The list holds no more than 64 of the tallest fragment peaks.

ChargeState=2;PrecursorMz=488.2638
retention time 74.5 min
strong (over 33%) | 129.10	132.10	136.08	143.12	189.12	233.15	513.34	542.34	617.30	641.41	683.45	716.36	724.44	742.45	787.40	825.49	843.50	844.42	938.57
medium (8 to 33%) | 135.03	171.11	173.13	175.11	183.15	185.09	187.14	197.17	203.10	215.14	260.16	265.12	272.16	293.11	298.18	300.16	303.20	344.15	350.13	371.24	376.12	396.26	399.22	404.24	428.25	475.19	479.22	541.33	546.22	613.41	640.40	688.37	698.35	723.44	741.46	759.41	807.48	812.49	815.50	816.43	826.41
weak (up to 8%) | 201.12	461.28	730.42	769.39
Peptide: KLMDEVAGI [very strong]
Error: +2.4 ppm
Intensity explained: 32%
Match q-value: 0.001
From protein: Cytosolic acyl coenzyme A thioester hydrolase (ACOT7, O00154)
Location: 252-260
Protein's organism: Homo sapiens
Precursor neutral mass: 974.513 Da
Fragment matches: b8 844.42 | b7 787.40 | y1 132.10 | b6 716.36 | y2 189.12 | b5 617.30 | a7 759.41 | int. MDEV 475.19 | y3 260.16 | a6 688.37 | b6-H2O 698.35 | b8-H2O 826.41 | int. EVA 300.16 | int. MDE 376.12 | y2-H2O 171.11 | a8 816.43 | int. DEV 344.15 | b7-H2O 769.39
Apparently also in the isolation window: KLGEIVTTI/2 at m/z 487.30, with y2 233.15 | b4 428.25 | b5 541.33 | b6 640.40 | b7 741.46

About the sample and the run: The sample was taken from Homo sapiens. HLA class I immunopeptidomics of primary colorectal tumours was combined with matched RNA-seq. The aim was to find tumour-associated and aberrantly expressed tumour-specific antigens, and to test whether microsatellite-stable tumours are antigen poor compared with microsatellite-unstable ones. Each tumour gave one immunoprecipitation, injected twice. Conditions of this sample: material: primary tumor tissue (large intestine); clinical group: mucinous adenocarcinoma; extract: HLA class I peptides (W6/32 immunoprecipitation). No protease step here; the peptides were measured undigested. The peptides were measured on Orbitrap Ascend.